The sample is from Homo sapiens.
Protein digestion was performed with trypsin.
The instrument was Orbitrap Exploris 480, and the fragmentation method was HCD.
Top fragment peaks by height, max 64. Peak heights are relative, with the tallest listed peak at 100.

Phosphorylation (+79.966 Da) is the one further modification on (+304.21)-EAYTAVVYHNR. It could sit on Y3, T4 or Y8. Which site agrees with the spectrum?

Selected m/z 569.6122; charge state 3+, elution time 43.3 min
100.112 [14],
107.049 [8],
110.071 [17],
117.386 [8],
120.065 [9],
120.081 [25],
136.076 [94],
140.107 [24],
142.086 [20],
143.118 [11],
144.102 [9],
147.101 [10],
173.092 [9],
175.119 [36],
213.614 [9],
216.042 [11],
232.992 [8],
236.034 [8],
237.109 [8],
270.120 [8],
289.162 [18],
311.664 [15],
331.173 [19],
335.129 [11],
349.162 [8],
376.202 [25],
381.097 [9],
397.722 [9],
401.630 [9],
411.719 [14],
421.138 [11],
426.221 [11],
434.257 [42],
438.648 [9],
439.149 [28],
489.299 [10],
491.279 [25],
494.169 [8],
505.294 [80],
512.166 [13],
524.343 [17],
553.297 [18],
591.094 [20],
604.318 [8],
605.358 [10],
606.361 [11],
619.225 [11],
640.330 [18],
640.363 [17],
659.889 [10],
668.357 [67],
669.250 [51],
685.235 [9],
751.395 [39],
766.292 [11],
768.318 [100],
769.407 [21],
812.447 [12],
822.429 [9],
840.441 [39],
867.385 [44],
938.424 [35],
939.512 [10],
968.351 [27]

So it is Y8: (+304.21)-EAYTAVVY(+79.97)HNR. Y8 accounts for y4 at 669.250, y5 at 768.318 and y6 at 867.385, which T4 cannot do. b3 at 668.357, y4 at 669.250 and y5 at 768.318 will fit Y8 but will not fit Y3.

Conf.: 99%
Peak labels: immonium H 110.071 | immonium Y 136.076 | TA internal 173.092 | y1 175.119 | y3++ 213.614 | immonium Y(ph) 216.042 | y2 289.162 | y4++ 335.129 | Y(+79.97)H internal 381.097 | y3 426.221 | b1 434.257 | b2 505.294 | a3 640.363 | b3 668.357 | y4 669.250 | b4-H2O 751.395 | y5 768.318 | b4 769.407 | a5 812.447 | b5-H2O 822.429 | b5 840.441 | y6 867.385 | y7 938.424 | b6 939.512